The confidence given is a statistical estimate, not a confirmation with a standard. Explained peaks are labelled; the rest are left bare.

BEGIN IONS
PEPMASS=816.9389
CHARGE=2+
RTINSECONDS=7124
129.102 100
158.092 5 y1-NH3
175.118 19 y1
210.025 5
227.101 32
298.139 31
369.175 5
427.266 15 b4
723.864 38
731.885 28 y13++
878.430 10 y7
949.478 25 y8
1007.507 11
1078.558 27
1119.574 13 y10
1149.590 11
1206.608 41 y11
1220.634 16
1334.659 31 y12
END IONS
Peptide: GLKQSGLAEGEIFQR
Posterior probability: 0.99
Could also be: nothing close
Molecular formula: C71H117N21O23 | Precursor error: +0.1 ppm | Intensity explained: 40% | Cleavages seen: 7 of 14 | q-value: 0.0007 | Protein: Outer membrane protein assembly factor BamA (bamA, Q88HI4) | Protein positions: 112-126 | Protein's organism: Pseudomonas putida

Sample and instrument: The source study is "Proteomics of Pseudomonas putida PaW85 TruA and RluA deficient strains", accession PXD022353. The sample analysed here came from Pseudomonas putida KT2440. Proteolysis was carried out with trypsin. The data come from LTQ Orbitrap XL.